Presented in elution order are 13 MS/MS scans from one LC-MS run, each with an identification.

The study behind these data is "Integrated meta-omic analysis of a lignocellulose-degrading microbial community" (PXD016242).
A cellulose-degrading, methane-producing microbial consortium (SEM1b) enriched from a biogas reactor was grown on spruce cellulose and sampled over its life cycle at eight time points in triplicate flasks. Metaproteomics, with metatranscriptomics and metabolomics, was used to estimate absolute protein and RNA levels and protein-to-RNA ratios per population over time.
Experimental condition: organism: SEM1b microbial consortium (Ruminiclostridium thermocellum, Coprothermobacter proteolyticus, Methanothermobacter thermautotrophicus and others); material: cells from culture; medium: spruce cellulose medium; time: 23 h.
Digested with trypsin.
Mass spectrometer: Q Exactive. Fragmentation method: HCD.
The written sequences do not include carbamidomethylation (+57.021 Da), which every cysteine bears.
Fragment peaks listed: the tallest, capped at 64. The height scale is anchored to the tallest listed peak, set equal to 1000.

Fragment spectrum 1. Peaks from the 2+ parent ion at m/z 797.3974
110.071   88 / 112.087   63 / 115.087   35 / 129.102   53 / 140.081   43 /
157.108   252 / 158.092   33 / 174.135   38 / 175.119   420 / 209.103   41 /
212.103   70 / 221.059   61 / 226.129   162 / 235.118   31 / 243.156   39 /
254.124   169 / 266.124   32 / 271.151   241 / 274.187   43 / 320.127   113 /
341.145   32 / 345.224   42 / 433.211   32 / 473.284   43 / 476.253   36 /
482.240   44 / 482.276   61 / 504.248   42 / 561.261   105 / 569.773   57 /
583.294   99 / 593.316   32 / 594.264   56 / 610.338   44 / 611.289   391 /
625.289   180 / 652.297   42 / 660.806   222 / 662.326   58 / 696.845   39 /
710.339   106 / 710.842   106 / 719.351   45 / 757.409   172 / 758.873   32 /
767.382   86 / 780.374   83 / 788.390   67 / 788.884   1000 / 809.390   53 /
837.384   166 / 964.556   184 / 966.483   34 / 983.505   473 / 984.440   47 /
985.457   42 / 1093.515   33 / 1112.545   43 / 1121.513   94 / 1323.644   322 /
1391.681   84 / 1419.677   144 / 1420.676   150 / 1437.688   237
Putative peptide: RNPNEPEFHQAVR
Estimated confidence: 0.99
Share of listed intensity explained: 82% | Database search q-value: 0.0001 | Residues the ladder does not order: P3-N4, P6-E7
Annotation: 110.071 -> H immonium, 112.087 -> R-NH3 immonium, 157.108 -> y1-H2O, 158.092 -> y1-NH3, 175.119 -> y1, 212.103 -> int NP, 243.156 -> a2, 254.124 -> b2-NH3, 266.124 -> int HQ, 271.151 -> b2, 274.187 -> y2, 341.145 -> int PNE, 345.224 -> y3, 473.284 -> y4, 561.261 -> b9++, 583.294 -> a5, 593.316 -> y5-NH3, 594.264 -> b5-NH3, 610.338 -> y5, 611.289 -> b5, 625.289 -> b10++, 652.297 -> b11-NH3++, 660.806 -> b11++, 662.326 -> y11++, 710.339 -> b12++, 710.842 -> b12++ 13C, 719.351 -> y12++, 757.409 -> y6, 788.390 -> precursor-H2O++, 788.884 -> precursor-NH3++, 809.390 -> a7, 837.384 -> b7, 966.483 -> y8-NH3, 983.505 -> y8, 1093.515 -> a9, 1112.545 -> y9, 1121.513 -> b9, 1323.644 -> y11, 1391.681 -> a12, 1419.677 -> b12, 1420.676 -> b12 13C, 1437.688 -> y12

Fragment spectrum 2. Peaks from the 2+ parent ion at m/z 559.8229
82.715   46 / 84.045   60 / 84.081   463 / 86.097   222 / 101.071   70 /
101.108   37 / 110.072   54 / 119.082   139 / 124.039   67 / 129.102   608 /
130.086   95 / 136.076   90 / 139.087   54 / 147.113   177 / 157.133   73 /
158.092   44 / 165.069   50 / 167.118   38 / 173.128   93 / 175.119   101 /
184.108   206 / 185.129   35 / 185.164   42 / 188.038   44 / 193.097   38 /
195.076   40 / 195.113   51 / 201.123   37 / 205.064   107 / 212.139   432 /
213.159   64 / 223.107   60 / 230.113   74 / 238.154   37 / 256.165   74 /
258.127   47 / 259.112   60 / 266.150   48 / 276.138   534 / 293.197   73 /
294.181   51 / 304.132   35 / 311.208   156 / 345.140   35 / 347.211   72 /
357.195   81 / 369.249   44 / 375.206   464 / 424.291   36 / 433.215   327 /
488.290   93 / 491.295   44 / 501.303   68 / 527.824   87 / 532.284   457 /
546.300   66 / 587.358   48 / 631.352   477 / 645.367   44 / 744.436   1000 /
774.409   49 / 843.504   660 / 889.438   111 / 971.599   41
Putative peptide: M[+15.9949]KVLVVGSGGR
Estimated confidence: 0.99
Share of listed intensity explained: 67% | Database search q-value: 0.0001 | Residues the ladder does not order: G7-G10
Annotation: 84.081 -> K-NH3 immonium, 86.097 -> L/I immonium, 101.108 -> K immonium, 158.092 -> y1-NH3, 175.119 -> y1, 185.164 -> int VL-CO, 212.139 -> b2-CH4SO, 213.159 -> int VL, 256.165 -> int VVG, 258.127 -> b2-H2O, 259.112 -> b2-NH3, 276.138 -> b2, 294.181 -> b5++, 311.208 -> b3-CH4SO, 347.211 -> a3, 357.195 -> b3-H2O, 369.249 -> int LVVG, 375.206 -> b3, 424.291 -> b4-CH4SO, 433.215 -> y5, 488.290 -> b4, 527.824 -> precursor-CH4SO++, 532.284 -> y6, 587.358 -> b5, 631.352 -> y7, 744.436 -> y8, 843.504 -> y9, 971.599 -> y10

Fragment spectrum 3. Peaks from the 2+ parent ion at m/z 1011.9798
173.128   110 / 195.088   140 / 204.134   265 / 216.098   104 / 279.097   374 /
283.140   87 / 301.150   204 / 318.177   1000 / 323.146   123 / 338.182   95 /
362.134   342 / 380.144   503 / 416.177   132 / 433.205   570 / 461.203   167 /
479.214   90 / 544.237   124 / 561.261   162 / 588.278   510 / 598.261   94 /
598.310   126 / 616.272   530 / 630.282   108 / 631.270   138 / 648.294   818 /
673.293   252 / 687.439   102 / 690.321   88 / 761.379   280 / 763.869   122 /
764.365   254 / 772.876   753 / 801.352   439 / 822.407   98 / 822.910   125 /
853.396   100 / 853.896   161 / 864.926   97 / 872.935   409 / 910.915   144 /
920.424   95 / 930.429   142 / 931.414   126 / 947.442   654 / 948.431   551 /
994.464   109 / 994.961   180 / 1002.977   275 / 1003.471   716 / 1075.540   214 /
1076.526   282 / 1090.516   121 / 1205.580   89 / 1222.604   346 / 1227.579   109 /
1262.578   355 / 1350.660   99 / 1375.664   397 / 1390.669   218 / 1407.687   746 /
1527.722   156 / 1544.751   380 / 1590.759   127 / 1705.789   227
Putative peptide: YDTVHGQFKGEISQDNGK
Estimated confidence: 0.99
Share of listed intensity explained: 86% | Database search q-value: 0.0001 | Residues the ladder does not order: Y1-D2, G10-E11, G17-K18
Annotation: 195.088 -> int HG, 204.134 -> y2, 216.098 -> int SQ, 279.097 -> b2, 301.150 -> y3-NH3, 318.177 -> y3, 323.146 -> int HGQ, 338.182 -> int TVH, 362.134 -> b3-H2O, 380.144 -> b3, 416.177 -> y4-NH3, 433.205 -> y4, 461.203 -> b4-H2O, 479.214 -> b4, 544.237 -> y5-NH3, 561.261 -> y5, 588.278 -> a5, 598.261 -> b5-H2O, 616.272 -> b5, 630.282 -> y6-H2O, 631.270 -> y6-NH3, 648.294 -> y6, 673.293 -> b6, 761.379 -> y7, 763.869 -> y14-H2O++, 764.365 -> y14-NH3++, 772.876 -> y14++, 801.352 -> b7, 822.407 -> y15++, 822.910 -> y15++ 13C, 853.396 -> b15++, 853.896 -> b15++ 13C, 872.935 -> y16++, 947.442 -> y9, 1002.977 -> precursor-H2O++, 1003.471 -> precursor-NH3++, 1075.540 -> y10, 1205.580 -> y11-NH3, 1222.604 -> y11, 1262.578 -> b11, 1350.660 -> y12, 1375.664 -> b12, 1390.669 -> y13-NH3, 1407.687 -> y13, 1527.722 -> y14-NH3, 1544.751 -> y14, 1590.759 -> b14, 1705.789 -> b15

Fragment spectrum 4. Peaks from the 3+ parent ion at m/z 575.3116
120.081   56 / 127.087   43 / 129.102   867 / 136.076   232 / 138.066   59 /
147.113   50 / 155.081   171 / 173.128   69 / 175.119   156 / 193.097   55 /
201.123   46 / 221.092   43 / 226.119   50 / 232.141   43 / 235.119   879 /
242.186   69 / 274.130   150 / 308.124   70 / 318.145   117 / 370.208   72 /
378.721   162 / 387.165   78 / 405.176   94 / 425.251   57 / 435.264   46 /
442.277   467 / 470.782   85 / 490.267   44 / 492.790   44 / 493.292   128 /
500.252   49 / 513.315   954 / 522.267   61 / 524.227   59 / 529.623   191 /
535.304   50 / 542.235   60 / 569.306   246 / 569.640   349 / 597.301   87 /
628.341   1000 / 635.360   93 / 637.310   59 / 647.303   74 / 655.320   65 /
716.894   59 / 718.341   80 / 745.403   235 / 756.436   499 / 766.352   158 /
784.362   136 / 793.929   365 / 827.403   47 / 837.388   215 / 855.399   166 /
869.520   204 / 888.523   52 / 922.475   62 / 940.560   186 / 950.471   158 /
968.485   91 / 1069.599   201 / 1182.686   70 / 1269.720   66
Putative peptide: HPGYSIEALKDAPLGR
Estimated confidence: 0.99
Share of listed intensity explained: 85% | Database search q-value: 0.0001 | Residues the ladder does not order: P13-L14
Annotation: 127.087 -> int PG-CO, 136.076 -> Y immonium, 155.081 -> int PG, 173.128 -> int SI-CO, 175.119 -> y1, 193.097 -> int GY-CO, 201.123 -> int SI, 221.092 -> int GY, 232.141 -> y2, 235.119 -> b2, 242.186 -> int LK, 274.130 -> b3-H2O, 308.124 -> int GYS, 318.145 -> int PGY, 370.208 -> y7-NH3++, 378.721 -> y7++, 405.176 -> int PGYS, 425.251 -> y4-NH3, 435.264 -> y8++, 442.277 -> y4, 470.782 -> y9++, 513.315 -> y5, 524.227 -> b5-H2O, 529.623 -> y15+++, 535.304 -> y10++, 542.235 -> b5, 569.306 -> precursor-H2O+++, 569.640 -> precursor-H2O+++ 13C, 597.301 -> b11-H2O++, 628.341 -> y6, 635.360 -> y12++, 637.310 -> b6-H2O, 647.303 -> int PGYSIE, 655.320 -> b6, 716.894 -> y13++, 745.403 -> y14++, 756.436 -> y7, 766.352 -> b7-H2O, 784.362 -> b7, 793.929 -> y15++, 827.403 -> a8, 837.388 -> b8-H2O, 855.399 -> b8, 869.520 -> y8, 940.560 -> y9, 950.471 -> b9-H2O, 968.485 -> b9, 1069.599 -> y10, 1182.686 -> y11, 1269.720 -> y12

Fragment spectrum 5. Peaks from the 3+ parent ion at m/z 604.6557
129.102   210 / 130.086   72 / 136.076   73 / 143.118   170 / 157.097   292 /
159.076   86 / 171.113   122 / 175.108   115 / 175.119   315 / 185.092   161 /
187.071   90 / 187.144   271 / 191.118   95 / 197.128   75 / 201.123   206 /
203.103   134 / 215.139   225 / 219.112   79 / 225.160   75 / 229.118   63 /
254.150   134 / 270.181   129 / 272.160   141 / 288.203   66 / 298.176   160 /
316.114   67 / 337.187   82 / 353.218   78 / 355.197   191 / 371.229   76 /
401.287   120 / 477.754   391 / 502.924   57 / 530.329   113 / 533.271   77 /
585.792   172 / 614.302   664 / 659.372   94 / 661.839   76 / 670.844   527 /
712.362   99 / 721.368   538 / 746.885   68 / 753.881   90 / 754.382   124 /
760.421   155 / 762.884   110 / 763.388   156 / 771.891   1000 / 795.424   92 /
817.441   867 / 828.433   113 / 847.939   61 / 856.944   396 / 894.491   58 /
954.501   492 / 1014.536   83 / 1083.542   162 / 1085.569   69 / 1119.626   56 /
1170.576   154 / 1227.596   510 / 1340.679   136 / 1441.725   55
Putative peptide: VGITTLGSEHGTEEIIR
Estimated confidence: 0.99
Share of listed intensity explained: 86% | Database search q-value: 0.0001 | Residues the ladder does not order: none
Annotation: 129.102 -> a2, 143.118 -> int GI-CO, 157.097 -> b2, 159.076 -> int GT, 171.113 -> int GI, 175.108 -> int TT-CO, 175.119 -> y1, 185.092 -> int TT-H2O, 187.144 -> int IT-CO, 197.128 -> int IT-H2O, 203.103 -> int TT, 215.139 -> int IT, 254.150 -> int GIT-H2O, 270.181 -> b3, 272.160 -> int GIT, 288.203 -> y2, 353.218 -> b4-H2O, 371.229 -> b4, 401.287 -> y3, 477.754 -> y8++, 530.329 -> y4, 533.271 -> y9-H2O++, 585.792 -> y10++, 614.302 -> y11++, 659.372 -> y5, 661.839 -> y12-H2O++, 670.844 -> y12++, 712.362 -> y13-H2O++, 721.368 -> y13++, 753.881 -> b15-H2O++, 754.382 -> b15-H2O++ 13C, 760.421 -> y6, 762.884 -> b15++, 763.388 -> b15++ 13C, 771.891 -> y14++, 817.441 -> y7, 828.433 -> y15++, 847.939 -> y16-H2O++, 856.944 -> y16++, 954.501 -> y8, 1083.542 -> y9, 1170.576 -> y10, 1227.596 -> y11, 1340.679 -> y12, 1441.725 -> y13

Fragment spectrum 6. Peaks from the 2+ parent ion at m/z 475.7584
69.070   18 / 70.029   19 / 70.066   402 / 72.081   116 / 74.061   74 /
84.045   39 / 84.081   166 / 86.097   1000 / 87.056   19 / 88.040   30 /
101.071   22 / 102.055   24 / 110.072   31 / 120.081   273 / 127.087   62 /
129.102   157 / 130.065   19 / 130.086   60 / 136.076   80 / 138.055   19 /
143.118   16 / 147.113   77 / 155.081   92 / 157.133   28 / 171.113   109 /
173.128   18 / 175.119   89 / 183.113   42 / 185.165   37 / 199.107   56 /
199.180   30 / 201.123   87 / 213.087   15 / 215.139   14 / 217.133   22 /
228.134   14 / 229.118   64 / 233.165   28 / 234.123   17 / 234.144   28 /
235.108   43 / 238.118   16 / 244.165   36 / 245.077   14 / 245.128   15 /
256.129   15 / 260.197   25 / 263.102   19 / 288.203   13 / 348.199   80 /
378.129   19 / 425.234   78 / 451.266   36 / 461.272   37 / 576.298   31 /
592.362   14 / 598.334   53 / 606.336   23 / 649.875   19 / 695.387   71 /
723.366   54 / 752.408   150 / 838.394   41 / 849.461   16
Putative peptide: TPGPFYLR
Estimated confidence: 0.99
Share of listed intensity explained: 64% | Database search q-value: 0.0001 | Residues the ladder does not order: none
Annotation: 70.066 -> P immonium, 74.061 -> a1, 86.097 -> L/I immonium, 120.081 -> F immonium, 127.087 -> int PG-CO, 136.076 -> Y immonium, 155.081 -> int PG, 171.113 -> a2, 175.119 -> y1, 199.107 -> b2, 217.133 -> int PF-CO, 228.134 -> a3, 238.118 -> b3-H2O, 245.128 -> int PF, 256.129 -> b3, 288.203 -> y2, 348.199 -> y5++, 425.234 -> y7++, 451.266 -> y3, 598.334 -> y4, 695.387 -> y5, 752.408 -> y6, 849.461 -> y7

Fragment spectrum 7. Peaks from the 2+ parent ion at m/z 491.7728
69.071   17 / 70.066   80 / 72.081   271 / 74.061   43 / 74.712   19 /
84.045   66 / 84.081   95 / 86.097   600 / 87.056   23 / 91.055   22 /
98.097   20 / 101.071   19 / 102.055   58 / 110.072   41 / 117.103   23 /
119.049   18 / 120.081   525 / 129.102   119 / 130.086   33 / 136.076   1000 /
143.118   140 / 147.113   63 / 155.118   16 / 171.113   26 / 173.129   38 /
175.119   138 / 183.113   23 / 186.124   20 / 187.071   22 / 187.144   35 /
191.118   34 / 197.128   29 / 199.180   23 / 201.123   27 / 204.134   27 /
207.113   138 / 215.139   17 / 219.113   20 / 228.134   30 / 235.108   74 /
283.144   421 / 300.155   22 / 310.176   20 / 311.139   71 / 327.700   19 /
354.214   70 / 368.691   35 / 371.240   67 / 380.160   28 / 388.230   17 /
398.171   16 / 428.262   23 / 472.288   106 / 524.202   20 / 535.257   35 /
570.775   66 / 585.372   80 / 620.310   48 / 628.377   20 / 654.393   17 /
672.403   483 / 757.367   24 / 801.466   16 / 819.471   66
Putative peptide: YFSITPVR
Estimated confidence: 0.99
Share of listed intensity explained: 78% | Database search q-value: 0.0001 | Residues the ladder does not order: P6-V7
Annotation: 70.066 -> P immonium, 72.081 -> V immonium, 74.061 -> T immonium, 86.097 -> L/I immonium, 120.081 -> F immonium, 136.076 -> Y immonium, 173.129 -> int SI-CO, 175.119 -> y1, 183.113 -> int SI-H2O, 187.144 -> int IT-CO, 197.128 -> int PV, 201.123 -> int SI, 207.113 -> int FS-CO, 215.139 -> int IT, 228.134 -> y4-NH3++, 235.108 -> int FS, 283.144 -> a2, 311.139 -> b2, 327.700 -> y6-H2O++, 354.214 -> y3-NH3, 371.240 -> y3, 380.160 -> b3-H2O, 398.171 -> b3, 472.288 -> y4, 585.372 -> y5, 654.393 -> y6-H2O, 672.403 -> y6, 801.466 -> y7-H2O, 819.471 -> y7

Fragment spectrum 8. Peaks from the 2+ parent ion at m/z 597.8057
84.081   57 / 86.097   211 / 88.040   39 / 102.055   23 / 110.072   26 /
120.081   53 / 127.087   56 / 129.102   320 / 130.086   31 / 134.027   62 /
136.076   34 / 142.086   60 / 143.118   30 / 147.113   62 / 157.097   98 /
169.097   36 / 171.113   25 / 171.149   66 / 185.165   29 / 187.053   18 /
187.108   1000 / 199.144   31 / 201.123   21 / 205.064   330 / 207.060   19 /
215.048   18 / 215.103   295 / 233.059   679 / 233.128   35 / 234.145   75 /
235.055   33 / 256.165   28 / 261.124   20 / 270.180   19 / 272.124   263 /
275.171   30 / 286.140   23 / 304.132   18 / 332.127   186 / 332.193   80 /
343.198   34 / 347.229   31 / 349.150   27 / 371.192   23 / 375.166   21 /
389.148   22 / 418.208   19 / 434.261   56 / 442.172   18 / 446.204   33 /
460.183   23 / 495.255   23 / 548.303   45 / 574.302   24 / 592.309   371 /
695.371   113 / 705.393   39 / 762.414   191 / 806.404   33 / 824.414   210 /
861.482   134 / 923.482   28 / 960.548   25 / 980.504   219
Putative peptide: DVGVEFNSLSK
Estimated confidence: 0.99
Share of listed intensity explained: 54% | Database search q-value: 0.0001 | Residues the ladder does not order: D1-V2
Annotation: 84.081 -> K-NH3 immonium, 86.097 -> L/I immonium, 88.040 -> a1, 102.055 -> E immonium, 120.081 -> F immonium, 129.102 -> y1-H2O, 130.086 -> y1-NH3, 147.113 -> y1, 157.097 -> int VG, 187.108 -> a2, 201.123 -> int SL, 215.103 -> b2, 234.145 -> y2, 256.165 -> int VGV, 272.124 -> b3, 286.140 -> int GVE, 343.198 -> a4, 347.229 -> y3, 349.150 -> int FNS, 371.192 -> b4, 434.261 -> y4, 548.303 -> y5, 695.371 -> y6, 806.404 -> y7-H2O, 824.414 -> y7, 923.482 -> y8, 980.504 -> y9

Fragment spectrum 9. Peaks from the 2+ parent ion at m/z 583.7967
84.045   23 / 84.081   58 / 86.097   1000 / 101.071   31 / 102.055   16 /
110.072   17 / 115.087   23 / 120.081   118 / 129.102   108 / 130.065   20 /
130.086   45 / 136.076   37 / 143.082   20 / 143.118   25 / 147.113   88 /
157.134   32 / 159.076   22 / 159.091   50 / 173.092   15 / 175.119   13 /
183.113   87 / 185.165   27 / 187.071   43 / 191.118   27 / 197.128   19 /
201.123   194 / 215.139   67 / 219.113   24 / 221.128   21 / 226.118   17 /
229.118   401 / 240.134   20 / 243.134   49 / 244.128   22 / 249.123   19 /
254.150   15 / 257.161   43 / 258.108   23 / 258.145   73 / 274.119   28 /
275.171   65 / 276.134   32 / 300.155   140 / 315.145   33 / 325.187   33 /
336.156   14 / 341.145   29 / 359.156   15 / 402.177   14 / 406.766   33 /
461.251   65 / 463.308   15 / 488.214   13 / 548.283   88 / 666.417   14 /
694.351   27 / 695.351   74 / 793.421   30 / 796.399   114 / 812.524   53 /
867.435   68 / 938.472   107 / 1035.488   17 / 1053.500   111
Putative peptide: IDAATFSWQK
Estimated confidence: 0.99
Share of listed intensity explained: 82% | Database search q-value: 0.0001 | Residues the ladder does not order: none
Annotation: 84.045 -> Q-NH3 immonium, 84.081 -> K-NH3 immonium, 86.097 -> L/I immonium, 101.071 -> Q immonium, 115.087 -> int AA-CO, 120.081 -> F immonium, 129.102 -> y1-H2O, 130.086 -> y1-NH3, 143.082 -> int AA, 147.113 -> y1, 159.076 -> int DA-CO, 159.091 -> W immonium, 173.092 -> int AT, 187.071 -> int DA, 201.123 -> a2, 221.128 -> int TF-CO, 226.118 -> int AAT-H2O, 229.118 -> b2, 244.128 -> int AAT, 249.123 -> int TF, 257.161 -> y2-H2O, 258.108 -> int DAA, 258.145 -> y2-NH3, 274.119 -> int SW, 275.171 -> y2, 300.155 -> b3, 315.145 -> int WQ, 336.156 -> int TFS, 359.156 -> int DAAT, 402.177 -> int SWQ, 461.251 -> y3, 548.283 -> y4, 695.351 -> y5, 796.399 -> y6, 867.435 -> y7, 938.472 -> y8, 1035.488 -> y9-H2O, 1053.500 -> y9

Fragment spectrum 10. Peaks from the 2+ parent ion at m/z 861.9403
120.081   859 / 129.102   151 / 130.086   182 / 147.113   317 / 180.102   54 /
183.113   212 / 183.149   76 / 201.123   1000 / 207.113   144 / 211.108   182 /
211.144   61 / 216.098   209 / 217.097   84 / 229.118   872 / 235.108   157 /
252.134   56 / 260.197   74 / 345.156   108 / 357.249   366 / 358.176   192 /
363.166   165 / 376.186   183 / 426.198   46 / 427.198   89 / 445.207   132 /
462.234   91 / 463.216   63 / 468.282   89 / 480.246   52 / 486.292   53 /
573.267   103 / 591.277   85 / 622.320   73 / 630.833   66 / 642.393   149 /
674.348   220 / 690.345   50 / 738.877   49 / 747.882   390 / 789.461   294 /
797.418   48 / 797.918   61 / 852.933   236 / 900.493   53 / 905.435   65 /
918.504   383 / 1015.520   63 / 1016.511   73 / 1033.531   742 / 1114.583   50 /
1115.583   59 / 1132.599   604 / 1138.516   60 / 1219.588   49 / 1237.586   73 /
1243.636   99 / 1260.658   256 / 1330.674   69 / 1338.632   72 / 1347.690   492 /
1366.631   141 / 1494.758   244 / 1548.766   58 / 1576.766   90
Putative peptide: EVFSQVDEFREPLK
Estimated confidence: 0.99
Share of listed intensity explained: 94% | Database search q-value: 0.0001 | Residues the ladder does not order: none
Annotation: 120.081 -> F immonium, 129.102 -> y1-H2O, 130.086 -> y1-NH3, 147.113 -> y1, 183.149 -> int PL-CO, 201.123 -> a2, 207.113 -> int FS-CO, 211.108 -> b2-H2O, 211.144 -> int PL, 216.098 -> int SQ, 217.097 -> int FS-H2O, 229.118 -> b2, 235.108 -> int FS, 260.197 -> y2, 345.156 -> int FSQ-H2O, 357.249 -> y3, 358.176 -> b3-H2O, 363.166 -> int FSQ, 376.186 -> b3, 445.207 -> b4-H2O, 462.234 -> int VFSQ, 463.216 -> b4, 468.282 -> y4-H2O, 486.292 -> y4, 573.267 -> b5-H2O, 591.277 -> b5, 622.320 -> y10-NH3++, 630.833 -> y10++, 642.393 -> y5, 674.348 -> y11++, 690.345 -> b6, 738.877 -> y12-H2O++, 747.882 -> y12++, 789.461 -> y6, 797.418 -> y13++, 797.918 -> y13++ 13C, 852.933 -> precursor-H2O++, 900.493 -> y7-H2O, 918.504 -> y7, 1015.520 -> y8-H2O, 1016.511 -> y8-NH3, 1033.531 -> y8, 1114.583 -> y9-H2O, 1115.583 -> y9-NH3, 1132.599 -> y9, 1237.586 -> b10, 1243.636 -> y10-NH3, 1260.658 -> y10, 1330.674 -> y11-NH3, 1338.632 -> a11, 1347.690 -> y11, 1366.631 -> b11, 1494.758 -> y12, 1548.766 -> a13, 1576.766 -> b13

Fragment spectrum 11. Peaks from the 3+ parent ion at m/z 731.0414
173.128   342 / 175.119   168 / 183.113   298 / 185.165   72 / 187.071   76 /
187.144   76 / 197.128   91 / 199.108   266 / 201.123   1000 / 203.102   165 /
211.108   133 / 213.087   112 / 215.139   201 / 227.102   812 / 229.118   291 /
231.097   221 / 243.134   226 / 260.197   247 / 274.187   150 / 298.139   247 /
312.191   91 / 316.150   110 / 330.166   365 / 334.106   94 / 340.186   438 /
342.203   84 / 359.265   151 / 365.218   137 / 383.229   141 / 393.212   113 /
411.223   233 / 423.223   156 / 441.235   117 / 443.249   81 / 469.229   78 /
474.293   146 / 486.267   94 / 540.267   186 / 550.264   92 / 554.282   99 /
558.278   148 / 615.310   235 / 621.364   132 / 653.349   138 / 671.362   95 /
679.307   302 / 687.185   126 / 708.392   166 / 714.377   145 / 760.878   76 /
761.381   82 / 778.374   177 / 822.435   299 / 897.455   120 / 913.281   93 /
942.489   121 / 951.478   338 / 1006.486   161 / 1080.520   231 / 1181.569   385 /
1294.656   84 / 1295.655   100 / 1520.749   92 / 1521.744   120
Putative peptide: EVSIELPEITEENSFDVLK
Estimated confidence: 0.99
Share of listed intensity explained: 71% | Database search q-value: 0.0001 | Residues the ladder does not order: E1-V2, I4-E5, P7-E8, L18-K19
Annotation: 187.144 -> int IT-CO, 197.128 -> int IT-H2O, 199.108 -> int PE-CO, 201.123 -> a2, 203.102 -> int TE-CO, 211.108 -> b2-H2O, 213.087 -> int TE-H2O, 215.139 -> int IT, 227.102 -> int PE, 229.118 -> b2, 231.097 -> int TE, 243.134 -> int IE, 260.197 -> y2, 298.139 -> b3-H2O, 316.150 -> b3, 330.166 -> int SIE, 340.186 -> int ELP, 359.265 -> y3, 411.223 -> b4-H2O, 441.235 -> int PEIT, 443.249 -> int SIEL, 469.229 -> int ELPE, 474.293 -> y4, 540.267 -> b5-H2O, 558.278 -> b5, 621.364 -> y5, 653.349 -> b6-H2O, 671.362 -> b6, 708.392 -> y6, 760.878 -> y13++, 761.381 -> y13++ 13C, 822.435 -> y7, 897.455 -> b8, 951.478 -> y8, 1080.520 -> y9, 1181.569 -> y10, 1294.656 -> y11, 1295.655 -> y11 13C, 1520.749 -> y13, 1521.744 -> y13 13C

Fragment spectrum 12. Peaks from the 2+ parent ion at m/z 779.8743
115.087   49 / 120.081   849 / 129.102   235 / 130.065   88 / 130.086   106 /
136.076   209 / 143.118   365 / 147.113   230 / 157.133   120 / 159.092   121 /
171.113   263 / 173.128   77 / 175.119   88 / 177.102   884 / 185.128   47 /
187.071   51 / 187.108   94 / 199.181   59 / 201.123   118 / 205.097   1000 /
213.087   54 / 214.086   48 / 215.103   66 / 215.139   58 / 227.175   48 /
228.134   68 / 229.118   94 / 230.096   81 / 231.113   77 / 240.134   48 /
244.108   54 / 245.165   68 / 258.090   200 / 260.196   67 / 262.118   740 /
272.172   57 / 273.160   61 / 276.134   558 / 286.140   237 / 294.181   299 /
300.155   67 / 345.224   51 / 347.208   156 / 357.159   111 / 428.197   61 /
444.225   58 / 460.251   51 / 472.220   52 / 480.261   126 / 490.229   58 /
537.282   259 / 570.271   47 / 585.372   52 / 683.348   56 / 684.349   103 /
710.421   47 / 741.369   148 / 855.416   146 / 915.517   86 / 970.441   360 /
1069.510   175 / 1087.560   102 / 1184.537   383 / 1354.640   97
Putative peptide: GFGLDVDNGFGWFK
Estimated confidence: 0.99
Share of listed intensity explained: 70% | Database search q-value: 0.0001 | Residues the ladder does not order: G1-F2
Annotation: 120.081 -> F immonium, 129.102 -> y1-H2O, 130.086 -> y1-NH3, 143.118 -> int GL-CO, 147.113 -> y1, 159.092 -> W immonium, 171.113 -> int GL, 177.102 -> a2, 187.108 -> int DV-CO, 201.123 -> int LD-CO, 205.097 -> b2, 215.103 -> int DV, 229.118 -> int LD, 244.108 -> b3-H2O, 262.118 -> b3, 286.140 -> int GLD, 294.181 -> y2, 472.220 -> b5-H2O, 480.261 -> y3, 490.229 -> b5, 537.282 -> y4, 684.349 -> y5, 741.369 -> y6, 855.416 -> y7, 970.441 -> y8, 1069.510 -> y9, 1184.537 -> y10, 1354.640 -> y12

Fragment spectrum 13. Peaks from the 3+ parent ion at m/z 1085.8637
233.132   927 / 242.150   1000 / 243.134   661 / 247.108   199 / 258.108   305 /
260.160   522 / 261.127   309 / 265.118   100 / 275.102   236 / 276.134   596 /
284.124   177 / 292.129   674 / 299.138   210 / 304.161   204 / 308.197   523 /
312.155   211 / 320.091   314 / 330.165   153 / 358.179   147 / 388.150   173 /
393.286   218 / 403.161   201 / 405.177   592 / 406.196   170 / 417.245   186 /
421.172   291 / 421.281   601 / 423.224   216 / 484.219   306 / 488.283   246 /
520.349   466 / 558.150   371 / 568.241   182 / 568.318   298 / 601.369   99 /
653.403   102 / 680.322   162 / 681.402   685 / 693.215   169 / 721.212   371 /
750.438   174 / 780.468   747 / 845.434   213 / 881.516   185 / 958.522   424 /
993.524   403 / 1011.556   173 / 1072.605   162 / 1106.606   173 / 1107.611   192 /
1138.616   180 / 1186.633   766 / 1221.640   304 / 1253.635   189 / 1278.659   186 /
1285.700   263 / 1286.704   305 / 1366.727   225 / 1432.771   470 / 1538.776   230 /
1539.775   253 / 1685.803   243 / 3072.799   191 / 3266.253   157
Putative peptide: M[+15.9949]LPPLIVTEQDIDGM[+15.9949]IDTLDSVFQEYQI
Estimated confidence: 0.99
Share of listed intensity explained: 54% | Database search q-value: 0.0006 | Residues the ladder does not order: M1-L2, P4-L5, E9-Q10, D13-G14, I16-F23, Q24-E25, Q27-I28
Annotation: 233.132 -> a2, 242.150 -> y2-H2O, 243.134 -> y2-NH3, 260.160 -> y2, 261.127 -> b2, 308.197 -> int LPP, 312.155 -> int VTE-H2O, 320.091 -> int DGM[+15.9949], 330.165 -> int VTE, 358.179 -> b3, 403.161 -> int QEY-H2O, 405.177 -> int FQE, 406.196 -> y3-NH3, 421.172 -> int QEY, 421.281 -> int LPPL, 423.224 -> y3, 520.349 -> int PPLIV, 568.241 -> int FQEY, 568.318 -> b5, 653.403 -> a6, 680.322 -> y5, 681.402 -> b6, 780.468 -> b7, 881.516 -> b8, 1138.616 -> b10, 1253.635 -> b11, 1366.727 -> b12, 1538.776 -> b14, 1539.775 -> b14 13C, 1685.803 -> b15